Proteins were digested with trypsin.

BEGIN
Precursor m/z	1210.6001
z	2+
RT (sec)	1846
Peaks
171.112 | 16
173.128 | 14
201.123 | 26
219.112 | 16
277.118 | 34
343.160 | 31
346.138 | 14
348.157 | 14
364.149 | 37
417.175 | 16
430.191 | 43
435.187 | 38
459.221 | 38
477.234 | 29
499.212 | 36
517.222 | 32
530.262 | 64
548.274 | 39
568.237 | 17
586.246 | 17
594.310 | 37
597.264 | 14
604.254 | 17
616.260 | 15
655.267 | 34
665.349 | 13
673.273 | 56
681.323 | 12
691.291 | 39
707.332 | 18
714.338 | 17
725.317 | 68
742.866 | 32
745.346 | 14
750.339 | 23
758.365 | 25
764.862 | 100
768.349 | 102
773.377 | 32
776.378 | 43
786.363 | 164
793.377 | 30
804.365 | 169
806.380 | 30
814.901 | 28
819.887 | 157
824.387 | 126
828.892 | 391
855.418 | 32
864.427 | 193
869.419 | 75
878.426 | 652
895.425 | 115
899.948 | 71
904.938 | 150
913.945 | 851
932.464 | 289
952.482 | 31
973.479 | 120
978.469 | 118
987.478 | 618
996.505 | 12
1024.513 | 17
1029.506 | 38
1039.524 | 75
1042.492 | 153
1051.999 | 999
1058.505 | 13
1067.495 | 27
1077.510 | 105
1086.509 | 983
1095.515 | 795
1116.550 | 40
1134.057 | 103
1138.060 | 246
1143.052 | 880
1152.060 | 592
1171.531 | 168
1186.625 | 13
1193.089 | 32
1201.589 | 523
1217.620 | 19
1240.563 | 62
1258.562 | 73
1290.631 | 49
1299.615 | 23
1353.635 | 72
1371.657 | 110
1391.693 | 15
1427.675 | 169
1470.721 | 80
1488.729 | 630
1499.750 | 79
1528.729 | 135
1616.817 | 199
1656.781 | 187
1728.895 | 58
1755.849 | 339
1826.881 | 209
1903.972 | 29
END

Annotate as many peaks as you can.
594.310: y5
665.349: y6 +A
1217.620: y11
1391.693: y13 +SS
1488.729: y14 +P
1616.817: y15 +K
1903.972: y18 +SSL
952.482: y18++
1039.524: y20++ +SS
171.112: b2 +GL
343.160: b4 +GD
430.191: b5 +S
517.222: b6 +S
604.254: b7 +S
691.291: b8 +S
804.365: b9 +L
932.464: b10 +K
1029.506: b11 +P
1116.550: b12 +S
1427.675: b15 +SSH
714.338: b15++
1528.729: b16 +T
764.862: b16++
1656.781: b17 +Q
828.892: b17++
1755.849: b18 +V
878.426: b18++
1826.881: b19 +A
913.945: b19++
987.478: b20++ +F
1051.999: b21++ +E
1095.515: b22++ +S
1152.060: b23++ +I
1470.721: y14-H2O
499.212: b6-H2O
586.246: b7-H2O
673.273: b8-H2O
786.363: b9-H2O
819.887: b17-H2O++
869.419: b18-H2O++
904.938: b19-H2O++
978.469: b20-H2O++
1086.509: b22-H2O++
1143.052: b23-H2O++
776.378: a9
1201.589: parent-H2O++
173.128: internal SL-CO
201.123: internal SL
219.112: internal AF
277.118: internal FE
346.138: internal FES-H2O
348.157: internal AFE
364.149: internal FES
435.187: internal AFES
477.234: internal FESI
597.264: internal PSSSHT

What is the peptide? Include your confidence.
GLGDSSSSLKPSSSHTQVAFESIV
P(correct): 0.99

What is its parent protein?
Probable alpha,alpha-trehalose-phosphate synthase [UDP-forming] 8 (TPS8, Q0WUI9), residues 833 to 856.

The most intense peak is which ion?
Peak at m/z 1051.999, assigned b21++: the first 21 residues (GLGDSSSSLKPSSSHTQVAFE), charge 2+.

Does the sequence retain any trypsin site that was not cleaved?
None present.

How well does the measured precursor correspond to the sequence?
Calculated m/z: 1210.6006; error: -0.4 ppm.